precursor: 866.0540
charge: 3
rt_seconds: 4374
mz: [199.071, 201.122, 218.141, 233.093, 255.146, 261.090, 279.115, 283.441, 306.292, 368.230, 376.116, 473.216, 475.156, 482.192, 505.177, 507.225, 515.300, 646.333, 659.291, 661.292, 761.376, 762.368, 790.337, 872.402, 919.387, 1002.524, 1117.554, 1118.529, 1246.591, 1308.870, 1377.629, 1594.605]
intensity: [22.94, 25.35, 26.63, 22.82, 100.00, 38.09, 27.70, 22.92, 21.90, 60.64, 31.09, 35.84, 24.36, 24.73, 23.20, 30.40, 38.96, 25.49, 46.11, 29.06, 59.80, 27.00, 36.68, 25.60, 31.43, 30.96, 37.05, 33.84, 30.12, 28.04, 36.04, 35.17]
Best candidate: AAPFNNWMESAMEDLQDMFIVH (high)
PTMs: none
Precursor mass error: +6.5 ppm
Explained intensity: 54%
Bond coverage: 9 of 21
Source protein: Alpha-actinin-4 (ACTN4, O43707)
Location: 537-558
Organism: Homo sapiens
Termini: one end was not made by the enzyme
Order taken from the database: A1-A11, L15-Q16, V21-H22
Fragment assignments: y2 (255.146), y3 (368.230), y4 (515.300), y5 (646.333), y6 (761.376), y8 (1002.524), y9 (1117.554), y10 (1246.591), y11 (1377.629), b14 (1594.605), y7-17 (872.402), int. ME (261.090), int. PFNN (473.216), int. PFNNWM (790.337)

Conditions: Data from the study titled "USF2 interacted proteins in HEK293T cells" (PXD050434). The sample originates from Homo sapiens. Sample conditions: strain: HEK293T; material: cells; genotype: overexpression of GFP-USF2; treatment: GFP-Trap pull-down (bait GFP-USF2); extract: GFP-Trap eluate. Proteolysis: trypsin. The peptide ions were fragmented by HCD; the mass spectrometer was Orbitrap Exploris 240.